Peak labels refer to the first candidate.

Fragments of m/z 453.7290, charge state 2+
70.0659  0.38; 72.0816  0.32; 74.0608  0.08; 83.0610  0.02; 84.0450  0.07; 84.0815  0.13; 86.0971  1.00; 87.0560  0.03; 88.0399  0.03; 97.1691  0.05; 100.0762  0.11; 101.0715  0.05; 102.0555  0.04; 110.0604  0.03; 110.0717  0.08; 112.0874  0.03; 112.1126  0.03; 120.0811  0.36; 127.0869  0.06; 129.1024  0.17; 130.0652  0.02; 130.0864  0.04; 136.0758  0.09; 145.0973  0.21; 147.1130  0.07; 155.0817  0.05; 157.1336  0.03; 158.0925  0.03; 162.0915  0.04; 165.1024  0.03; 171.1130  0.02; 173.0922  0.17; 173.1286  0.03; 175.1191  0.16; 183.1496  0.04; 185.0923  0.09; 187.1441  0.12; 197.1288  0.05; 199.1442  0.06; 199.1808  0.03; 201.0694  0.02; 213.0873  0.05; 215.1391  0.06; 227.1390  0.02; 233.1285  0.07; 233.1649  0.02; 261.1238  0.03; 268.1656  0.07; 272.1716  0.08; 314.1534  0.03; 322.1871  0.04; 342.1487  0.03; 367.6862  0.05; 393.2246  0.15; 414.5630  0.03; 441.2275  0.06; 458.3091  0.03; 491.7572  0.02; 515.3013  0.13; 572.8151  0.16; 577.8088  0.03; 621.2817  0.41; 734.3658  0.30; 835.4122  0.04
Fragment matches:
* 175.1191 = y(1) +R
* 322.1871 = y(2) +F
* 393.2246 = y(3) +A
* 621.2817 = y(4) +C[Nethylmaleimide]
* 734.3658 = y(5) +L
* 367.6862 = y(5)++
* 835.4122 = y(6) +T
* 173.0922 = b(2) +AT
* 158.0925 = y(1)-NH3
* 155.0817 = b(2)-H2O
* 268.1656 = b(3)-H2O
* 145.0973 = a(2)
* 187.1441 = int(TL-CO)
* 197.1288 = int(TL-H2O)
* 215.1391 = int(TL)
* 314.1534 = int(LC[Nethylmaleimide]-CO)
* 342.1487 = int(LC[Nethylmaleimide])
* 74.0608 = imm. T
* 86.0971 = imm. L/I
* 112.0874 = imm. R-NH3
* 120.0811 = imm. F
Ranked matches: {"ATLC[Nethylmaleimide]AFR": "secure, 99%"}
Mods: N-ethylmaleimide on C4
Elemental formula: C40H63N11O11S
Calculated monoisotopic mass: 905.4429 Da
Precursor error: +0.6 ppm
Matched intensity: 54%
Cleavages seen: 6 of 6
Neutral mass: 905.443 Da

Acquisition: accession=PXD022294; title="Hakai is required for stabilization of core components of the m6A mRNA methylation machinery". This one is from Drosophila melanogaster. Sample details: strain: S2R+; material: cells; genotype: control knockdown (lacZ dsRNA). The digestion used trypsin. These are HCD spectra acquired on Q Exactive Plus.